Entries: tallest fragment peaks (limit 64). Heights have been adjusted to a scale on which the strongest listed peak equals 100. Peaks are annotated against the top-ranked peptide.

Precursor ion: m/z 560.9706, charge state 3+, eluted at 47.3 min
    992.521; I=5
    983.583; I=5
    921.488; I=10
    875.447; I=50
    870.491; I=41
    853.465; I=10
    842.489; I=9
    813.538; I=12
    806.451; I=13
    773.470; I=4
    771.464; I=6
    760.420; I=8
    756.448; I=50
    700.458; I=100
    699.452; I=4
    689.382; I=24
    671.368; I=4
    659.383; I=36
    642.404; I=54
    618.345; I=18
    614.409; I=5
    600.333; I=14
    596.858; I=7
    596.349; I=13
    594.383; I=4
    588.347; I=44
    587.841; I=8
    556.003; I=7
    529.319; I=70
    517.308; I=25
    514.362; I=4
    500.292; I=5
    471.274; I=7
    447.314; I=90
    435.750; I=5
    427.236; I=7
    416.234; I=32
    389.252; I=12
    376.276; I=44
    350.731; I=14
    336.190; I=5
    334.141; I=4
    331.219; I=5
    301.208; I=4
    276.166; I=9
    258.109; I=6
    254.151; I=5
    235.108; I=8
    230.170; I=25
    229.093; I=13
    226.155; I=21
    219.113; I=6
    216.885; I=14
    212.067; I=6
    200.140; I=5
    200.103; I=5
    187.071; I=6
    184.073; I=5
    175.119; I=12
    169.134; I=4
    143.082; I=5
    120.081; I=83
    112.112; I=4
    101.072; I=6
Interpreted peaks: 175.119 y1+ +R; 276.166 y2+ +T; 389.252 y3+ +I; 517.308 y4+ +Q; 588.347 y5+ +A; 659.383 y6+ +A; 806.451 y7+ +F; 921.488 y8+ +D; 992.521 y9+ +A; 331.219 b1+ +[TMT6plex]-T; 618.345 b3+ +WT; 689.382 b4+ +A; 760.420 b5+ +A; 875.447 b6+ +D; 600.333 b3-H2O+; 671.368 b4-H2O+; 258.109 int(AAD); 334.141 int(ADF); 101.072 Q immonium; 120.081 F immonium; 230.170 intact tag
Peptide call: [TMT6plex]-TWTAADFAAQITR
Confidence: 0.99
Close rivals: n/a
PTMs: a TMT 6/10/11-plex tag on the N-terminus
Formula: C73[13C]4H118N19[15N]O22
Calculated monoisotopic mass: 1679.8834 Da
Cleavages seen: 11 of 12
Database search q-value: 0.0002
Order not fixed by the main ion series: W2-T3

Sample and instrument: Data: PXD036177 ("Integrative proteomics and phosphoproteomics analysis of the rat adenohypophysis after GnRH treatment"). Sample species: Rattus norvegicus. Experimental condition: material: adenohypophysis; multiplexed conditions: negative control and GnRH (gonadorelin) treated. The enzyme used for digestion was trypsin. The peptide ions were fragmented by HCD; the mass spectrometer was Q Exactive HF.